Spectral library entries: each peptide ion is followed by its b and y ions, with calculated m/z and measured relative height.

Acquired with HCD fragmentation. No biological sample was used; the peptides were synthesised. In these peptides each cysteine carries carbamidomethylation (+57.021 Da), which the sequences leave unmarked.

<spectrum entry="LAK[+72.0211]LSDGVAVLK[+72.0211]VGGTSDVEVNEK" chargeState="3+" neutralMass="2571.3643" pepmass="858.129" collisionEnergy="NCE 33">
<MZ>1134.527 385.245 1233.596 390.198 927.515 1026.583 1077.506 489.267 618.309 147.113 1139.667 919.437 856.477 928.504 464.261 832.405 1433.712 1020.484 498.329 757.409 717.378 428.742 513.795 276.155 700.388 185.128 1546.796 585.361 379.208</MZ>
<h>100 43 41 37 34 29 28 26 22 21 21 20 20 19 12 12 11 10 10 10 8 7 5 5 5 5 4 3 2</h>
<ann>"y11" "b3" "y12" "y3" "b9" "b10" "y10" "y4" "y5" "y1" "b11" "y8" "b8" "b18^2+" "b9^2+" "y7" "y13" "y9" "b4" "b7" "y6" "b8^2+" "b10^2+" "y2" "b6" "b2" "y14" "b5" "b7^2+"</ann>
</spectrum>

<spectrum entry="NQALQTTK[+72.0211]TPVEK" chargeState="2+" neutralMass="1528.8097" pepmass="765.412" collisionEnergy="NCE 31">
<MZ>243.109 314.146 472.277 276.155 1103.594 147.113 975.536 874.488 427.230 573.324 1287.715 1216.678 773.440 375.224 552.301 578.304 1058.548 757.384</MZ>
<h>100 77 70 48 31 29 29 25 22 20 19 13 13 4 3 3 1 1</h>
<ann>"b2" "b3" "y4" "y2" "y9" "y1" "y8" "y7" "b4" "y5" "y11" "y10" "y6" "y3" "y9^2+" "b10^2+" "b9" "b7"</ann>
</spectrum>

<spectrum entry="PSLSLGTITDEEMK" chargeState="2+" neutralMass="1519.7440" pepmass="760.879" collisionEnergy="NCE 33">
<MZ>1023.466 1223.582 185.092 1136.550 752.313 1423.698 385.208 298.176 966.445 147.113 536.238 278.153 1336.667 865.397 651.265 407.196 1114.563 555.314</MZ>
<h>100 62 51 41 34 32 26 24 24 23 18 18 17 17 13 9 5 3</h>
<ann>"y9" "y11" "b2" "y10" "y6" "y13" "b4" "b3" "y8" "y1" "y4" "y2" "y12" "y7" "y5" "y3" "b11" "b6"</ann>
</spectrum>

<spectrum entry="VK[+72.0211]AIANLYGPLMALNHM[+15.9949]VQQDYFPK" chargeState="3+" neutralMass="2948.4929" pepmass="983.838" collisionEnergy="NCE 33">
<MZ>371.229 300.192 244.166 391.234 147.113 554.297 484.313 925.441 669.324 1024.510 1308.604 797.383 555.350 1422.647 782.477 1084.519 1171.545 1002.987 1606.768 1535.731 1233.601 669.393 974.476</MZ>
<h>100 95 78 22 18 16 8 7 6 5 5 5 4 4 4 4 3 3 3 3 3 3 3</h>
<ann>"b3" "b2" "y2" "y3" "y1" "y4" "b4" "y7" "y5" "y8" "y10" "y6" "b5" "y11" "b7" "y18^2+" "y9" "y17^2+" "y13" "y12" "y21^2+" "b6" "y16^2+"</ann>
</spectrum>

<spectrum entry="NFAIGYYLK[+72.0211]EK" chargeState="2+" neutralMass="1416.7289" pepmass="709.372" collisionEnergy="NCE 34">
<MZ>262.119 333.156 972.504 476.271 1085.588 1156.625 589.356 752.419 915.482 147.113 276.155 446.240 503.261</MZ>
<h>100 95 92 48 37 36 27 24 15 11 7 2 2</h>
<ann>"b2" "b3" "y7" "y3" "y8" "y9" "y4" "y5" "y6" "y1" "y2" "b4" "b5"</ann>
</spectrum>

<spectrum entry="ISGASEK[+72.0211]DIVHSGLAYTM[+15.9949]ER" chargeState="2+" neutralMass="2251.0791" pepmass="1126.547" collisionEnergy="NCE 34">
<MZ>1180.542 860.400 1043.483 175.119 1279.610 956.451 786.345 1209.611 258.145 1507.721 1072.552 973.484 1296.643 715.308 1392.694 545.257 329.182 590.774 416.214 1537.786 745.373 962.459 552.245 1353.664 918.943 854.422 1466.749 1070.005 304.162 201.123 899.429</MZ>
<h>100 83 71 70 64 40 35 31 23 22 22 20 18 17 16 16 15 15 14 14 13 13 12 12 11 11 10 9 8 8 7</h>
<ann>"y10" "b8" "y9" "y1" "y11" "y8" "y6" "b11" "b3" "y13" "b10" "b9" "b12" "y5" "y12" "b6" "b4" "y10^2+" "b5" "b15" "b7" "y16^2+" "y4" "b13" "y15^2+" "y14^2+" "b14" "y19^2+" "y2" "b2" "y7"</ann>
</spectrum>

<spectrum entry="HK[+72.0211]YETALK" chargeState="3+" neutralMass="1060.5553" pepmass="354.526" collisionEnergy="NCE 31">
<MZ>147.113 338.182 331.234 501.246 260.197 731.336 561.324 802.373 166.121 366.172 169.595 724.388 362.697 281.166 251.126 401.690 458.232 130.602</MZ>
<h>100 86 55 35 34 13 11 11 9 8 7 4 3 3 3 1 1 1</h>
<ann>"y1" "b2" "y3" "b3" "y2" "b5" "y5" "b6" "y3^2+" "b5^2+" "b2^2+" "y6" "y6^2+" "y5^2+" "b3^2+" "b6^2+" "b7^2+" "y2^2+"</ann>
</spectrum>

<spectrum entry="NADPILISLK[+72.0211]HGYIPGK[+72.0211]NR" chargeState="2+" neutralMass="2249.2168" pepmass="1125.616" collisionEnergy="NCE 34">
<MZ>643.352 1113.580 1513.812 976.521 1626.896 1313.696 624.335 398.167 186.087 975.562 175.119 511.251 737.419 657.352 1426.780 756.436 301.114 919.500 1739.980 1494.795 870.494 1607.879 289.162</MZ>
<h>100 82 73 63 36 33 29 25 24 24 22 19 19 19 17 16 16 16 13 6 6 6 5</h>
<ann>"y5" "y9" "y12" "y8" "y13" "y10" "b6" "b4" "b2" "y16^2+" "y1" "b5" "b7" "y10^2+" "y11" "y6" "b3" "y7" "y14" "b13" "y14^2+" "b14" "y2"</ann>
</spectrum>